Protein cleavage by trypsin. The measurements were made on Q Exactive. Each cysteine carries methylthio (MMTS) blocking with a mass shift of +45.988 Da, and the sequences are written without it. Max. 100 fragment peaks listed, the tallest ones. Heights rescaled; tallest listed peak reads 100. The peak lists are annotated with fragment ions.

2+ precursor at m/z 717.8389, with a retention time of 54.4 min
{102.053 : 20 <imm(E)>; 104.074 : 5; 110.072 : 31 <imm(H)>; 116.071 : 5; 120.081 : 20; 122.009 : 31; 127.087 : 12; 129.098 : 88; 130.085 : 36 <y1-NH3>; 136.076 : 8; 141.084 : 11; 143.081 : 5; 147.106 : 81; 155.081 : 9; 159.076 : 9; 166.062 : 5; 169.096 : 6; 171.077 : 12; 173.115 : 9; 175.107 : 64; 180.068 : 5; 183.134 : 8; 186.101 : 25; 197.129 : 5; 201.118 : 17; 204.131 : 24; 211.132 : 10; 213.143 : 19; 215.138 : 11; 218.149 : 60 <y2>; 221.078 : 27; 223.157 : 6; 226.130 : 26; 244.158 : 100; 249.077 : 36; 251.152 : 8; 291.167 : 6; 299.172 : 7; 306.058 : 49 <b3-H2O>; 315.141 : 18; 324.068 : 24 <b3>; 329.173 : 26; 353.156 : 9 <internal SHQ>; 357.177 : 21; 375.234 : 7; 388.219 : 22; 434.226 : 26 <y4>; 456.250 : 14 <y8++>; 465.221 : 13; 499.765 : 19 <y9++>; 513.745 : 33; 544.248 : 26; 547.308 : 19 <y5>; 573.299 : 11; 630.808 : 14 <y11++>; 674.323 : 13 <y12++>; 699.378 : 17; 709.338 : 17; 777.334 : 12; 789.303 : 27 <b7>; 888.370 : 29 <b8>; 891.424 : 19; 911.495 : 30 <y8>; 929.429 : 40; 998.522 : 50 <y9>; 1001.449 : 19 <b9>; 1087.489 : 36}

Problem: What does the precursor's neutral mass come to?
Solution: The calculation (m/z − 1.00728) × 2 returns 1433.663 Da.

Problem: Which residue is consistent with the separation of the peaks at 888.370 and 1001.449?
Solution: The observed gap, 113.079, agrees with the residue mass of leucine or isoleucine (L/I), 113.084.

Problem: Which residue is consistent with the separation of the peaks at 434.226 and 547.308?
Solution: The spacing of 113.082 matches leucine or isoleucine (L/I), whose residue mass is 113.084.

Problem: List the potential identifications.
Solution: SSCISHQVLSEAK
Certainty: high

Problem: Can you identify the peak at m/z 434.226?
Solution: It is y4 at m/z 434.226: the last 4 residues (SEAK), charge 1+.

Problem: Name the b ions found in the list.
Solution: b3, b7, b8 and b9.

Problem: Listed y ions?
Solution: y2, y4, y5, y8, y9, y11 and y12.